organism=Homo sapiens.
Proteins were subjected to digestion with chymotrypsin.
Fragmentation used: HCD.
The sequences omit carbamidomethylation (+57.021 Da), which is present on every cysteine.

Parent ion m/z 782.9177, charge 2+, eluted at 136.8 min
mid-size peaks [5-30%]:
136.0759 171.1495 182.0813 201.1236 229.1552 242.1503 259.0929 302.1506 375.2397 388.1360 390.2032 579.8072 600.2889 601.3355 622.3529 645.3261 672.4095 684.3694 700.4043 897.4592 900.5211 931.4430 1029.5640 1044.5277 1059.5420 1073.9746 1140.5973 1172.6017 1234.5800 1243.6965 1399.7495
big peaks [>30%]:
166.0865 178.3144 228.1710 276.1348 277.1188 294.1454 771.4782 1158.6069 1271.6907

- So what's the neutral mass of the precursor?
  Take the m/z, subtract 1.00728, multiply what remains by 2, and you get 1563.821 Da.

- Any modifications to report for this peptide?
  Nope.

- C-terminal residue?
  F = phenylalanine.

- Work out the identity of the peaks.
  166.0865: y1 +F, 294.1454: y2 +Q, 228.1710: b2 +VK, 375.2397: b3 +F, 672.4095: b6 +PSI, 771.4782: b7 +V, 900.5211: b8 +E, 1029.5640: b9 +E, 1158.6069: b10 +E, 579.8072: b10(2+), 1271.6907: b11 +L, 1399.7495: b12 +Q, 276.1348: y2-H2O, 277.1188: y2-NH3, 390.2032: y3-NH3, 1140.5973: b10-H2O, 1243.6965: a11, 201.1236: SI internal, 242.1503: LQ internal, 259.0929: EE internal, 388.1360: EEE internal

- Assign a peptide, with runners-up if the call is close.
  VKFPSIVEEELQF
Reliability: 99%